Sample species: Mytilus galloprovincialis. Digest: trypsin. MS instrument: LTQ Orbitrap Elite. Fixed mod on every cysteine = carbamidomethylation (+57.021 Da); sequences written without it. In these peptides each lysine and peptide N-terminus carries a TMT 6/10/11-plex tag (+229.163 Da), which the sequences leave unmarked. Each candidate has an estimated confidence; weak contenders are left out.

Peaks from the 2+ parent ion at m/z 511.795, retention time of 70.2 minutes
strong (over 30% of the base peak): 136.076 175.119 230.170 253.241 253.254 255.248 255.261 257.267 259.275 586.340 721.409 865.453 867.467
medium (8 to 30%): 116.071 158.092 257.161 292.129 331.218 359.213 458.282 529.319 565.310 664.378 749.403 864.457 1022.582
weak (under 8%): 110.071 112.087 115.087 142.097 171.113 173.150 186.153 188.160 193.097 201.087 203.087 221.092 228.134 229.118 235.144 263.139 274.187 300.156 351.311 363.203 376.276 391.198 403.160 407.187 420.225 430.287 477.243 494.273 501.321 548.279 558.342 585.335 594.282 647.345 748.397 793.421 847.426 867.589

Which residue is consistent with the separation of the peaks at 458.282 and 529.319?
A residue mass of 71.037, that of alanine (A), matches the observed gap of 71.037.

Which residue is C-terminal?
R = arginine.

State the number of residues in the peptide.
Number of residues: 7.

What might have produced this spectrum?
- EVAGYVR 0.99

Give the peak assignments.
112.087 is Imm-R-NH3 | 136.076 is Imm-Y | 158.092 is y1-NH3+ | 175.119 is y1+ | 228.134 is internal VAG | 230.170 is cleaved tag | 257.161 is y2-NH3+ | 274.187 is y2+ | 292.129 is internal AGY | 331.218 is a1+ | 359.213 is b1+ | 391.198 is internal VAGY | 420.225 is y3-NH3+ | 430.287 is a2+ | 458.282 is b2+ | 477.243 is y4-NH3+ | 494.273 is y4+ | 501.321 is a3+ | 529.319 is b3+ | 548.279 is y5-NH3+ | 558.342 is a4+ | 565.310 is y5+ | 586.340 is b4+ | 647.345 is y6-NH3+ | 664.378 is y6+ | 721.409 is a5+ | 749.403 is b5+ | 1022.582 is precursor+

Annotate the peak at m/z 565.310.
Identity of m/z 565.310: y5+ - the last 5 residues (AGYVR), charge 1+.

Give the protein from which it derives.
Vitellogenic carboxypeptidase-like protein (MGAL_10B061848, A0A8B6DLG6), residues 429 to 435.